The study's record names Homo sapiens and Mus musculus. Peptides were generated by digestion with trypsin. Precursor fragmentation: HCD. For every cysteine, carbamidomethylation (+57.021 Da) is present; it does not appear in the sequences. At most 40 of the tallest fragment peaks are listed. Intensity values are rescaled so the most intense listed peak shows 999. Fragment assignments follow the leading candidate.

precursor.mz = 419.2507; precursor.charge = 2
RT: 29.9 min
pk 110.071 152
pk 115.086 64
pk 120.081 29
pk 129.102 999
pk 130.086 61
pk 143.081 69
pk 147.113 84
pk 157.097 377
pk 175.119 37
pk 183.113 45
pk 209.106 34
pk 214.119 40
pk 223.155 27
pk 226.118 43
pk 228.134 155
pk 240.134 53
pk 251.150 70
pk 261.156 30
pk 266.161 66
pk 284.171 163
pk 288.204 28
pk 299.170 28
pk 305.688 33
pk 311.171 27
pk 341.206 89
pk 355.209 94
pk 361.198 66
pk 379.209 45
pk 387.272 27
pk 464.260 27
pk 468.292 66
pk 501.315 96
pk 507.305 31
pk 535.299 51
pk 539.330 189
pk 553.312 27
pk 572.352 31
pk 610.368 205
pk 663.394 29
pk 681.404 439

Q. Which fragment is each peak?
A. 147.113: y1, 284.171: y2, 355.209: y3, 468.292: y4, 539.330: y5, 610.368: y6, 305.688: y6 2+, 681.404: y7, 341.206: y7 2+, 157.097: b2, 228.134: b3, 299.170: b4, 130.086: y1-NH3, 266.161: y2-H2O, 129.102: a2, 115.086: AA-CO internal, 143.081: AA internal, 214.119: AAA internal, 110.071: imm H

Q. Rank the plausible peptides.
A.
* GVAAALAHK (prob. 99%)

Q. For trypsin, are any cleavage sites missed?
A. No, none.

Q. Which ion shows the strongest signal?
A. Ion: a2. m/z: 129.102. Corresponds to the first 2 residues (GV), charge 1+, minus CO.

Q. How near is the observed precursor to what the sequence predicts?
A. Calculation gives m/z 419.2507, hence an error of 0.0 ppm.